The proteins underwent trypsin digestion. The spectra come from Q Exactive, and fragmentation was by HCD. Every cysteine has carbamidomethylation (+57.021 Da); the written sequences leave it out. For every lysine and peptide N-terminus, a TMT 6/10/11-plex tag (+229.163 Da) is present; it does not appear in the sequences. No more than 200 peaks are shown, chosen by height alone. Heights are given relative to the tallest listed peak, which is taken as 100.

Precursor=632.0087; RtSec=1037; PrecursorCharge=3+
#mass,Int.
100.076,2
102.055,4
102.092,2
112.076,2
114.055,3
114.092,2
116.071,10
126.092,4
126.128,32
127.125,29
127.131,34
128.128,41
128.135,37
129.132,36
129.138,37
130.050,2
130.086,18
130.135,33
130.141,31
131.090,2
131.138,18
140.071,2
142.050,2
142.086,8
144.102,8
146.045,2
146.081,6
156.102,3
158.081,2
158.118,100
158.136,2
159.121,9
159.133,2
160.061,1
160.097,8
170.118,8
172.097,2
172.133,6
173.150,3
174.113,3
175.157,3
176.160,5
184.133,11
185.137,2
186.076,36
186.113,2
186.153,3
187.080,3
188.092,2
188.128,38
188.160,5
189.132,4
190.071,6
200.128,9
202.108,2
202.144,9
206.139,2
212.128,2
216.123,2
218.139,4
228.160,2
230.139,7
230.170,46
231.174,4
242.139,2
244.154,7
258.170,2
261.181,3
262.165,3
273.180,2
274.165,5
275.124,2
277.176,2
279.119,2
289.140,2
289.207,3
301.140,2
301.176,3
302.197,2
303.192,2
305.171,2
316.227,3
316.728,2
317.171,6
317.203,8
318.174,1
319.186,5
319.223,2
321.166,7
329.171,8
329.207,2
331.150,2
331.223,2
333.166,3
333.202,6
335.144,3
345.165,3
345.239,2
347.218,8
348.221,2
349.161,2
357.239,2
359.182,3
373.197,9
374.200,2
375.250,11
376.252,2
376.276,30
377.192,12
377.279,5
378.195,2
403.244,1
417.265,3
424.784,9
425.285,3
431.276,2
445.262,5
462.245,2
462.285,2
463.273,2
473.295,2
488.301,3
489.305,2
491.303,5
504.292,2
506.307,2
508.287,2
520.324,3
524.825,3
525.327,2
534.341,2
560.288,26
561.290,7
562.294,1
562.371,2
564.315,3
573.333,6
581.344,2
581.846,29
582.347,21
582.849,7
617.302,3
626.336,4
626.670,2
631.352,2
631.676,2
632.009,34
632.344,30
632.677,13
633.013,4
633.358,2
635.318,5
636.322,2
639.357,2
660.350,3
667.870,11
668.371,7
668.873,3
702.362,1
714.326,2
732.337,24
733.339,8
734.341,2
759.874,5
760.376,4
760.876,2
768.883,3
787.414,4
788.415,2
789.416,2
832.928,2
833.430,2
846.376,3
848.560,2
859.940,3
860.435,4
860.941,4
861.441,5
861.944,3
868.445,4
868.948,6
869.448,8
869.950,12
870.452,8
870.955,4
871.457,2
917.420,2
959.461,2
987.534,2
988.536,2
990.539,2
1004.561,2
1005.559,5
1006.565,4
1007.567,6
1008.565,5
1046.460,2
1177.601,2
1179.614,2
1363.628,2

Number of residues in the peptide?
A total of 11 residues.

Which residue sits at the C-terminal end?
Lysine, symbol K.

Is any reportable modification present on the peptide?
Yes - deamidation on N5.

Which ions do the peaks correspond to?
102.055: imm E; 126.128: reporter; 127.125: reporter; 127.131: reporter; 128.128: reporter; 128.135: reporter; 129.132: reporter; 129.138: reporter; 130.135: reporter; 130.141: reporter; 131.138: reporter; 230.170: cleaved tag; 231.174: cleaved tag isotope; 289.207: a1; 317.203: b1; 376.276: y1; 377.279: y1 isotope; 417.265: a2; 424.784: y3++; 425.285: y3++ isotope; 445.262: b2; 473.295: y2-H2O; 491.303: y2; 524.825: y5++; 525.327: y5++ isotope; 560.288: b3; 561.290: b3 isotope; 562.294: b3 2nd isotope; 573.333: y6-NH3++; 581.846: y6++; 582.347: y6++ isotope; 582.849: y6++ 2nd isotope; 626.336: precursor-NH3+++; 626.670: precursor-NH3+++ isotope; 632.009: precursor+++; 632.344: precursor+++ isotope; 632.677: precursor+++ 2nd isotope; 633.013: precursor+++ 3rd isotope; 639.357: y7++; 667.870: y8++; 668.371: y8++ isotope; 668.873: y8++ 2nd isotope; 702.362: b9++; 714.326: b5-H2O; 732.337: b5; 733.339: b5 isotope; 734.341: b5 2nd isotope; 759.874: b10++; 760.376: b10++ isotope; 760.876: b10++ 2nd isotope; 846.376: b6; 848.560: y3; 917.420: b7; 1046.460: b8

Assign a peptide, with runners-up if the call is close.
SQDGN[Deamidated]NAEKDK (confident, 99%)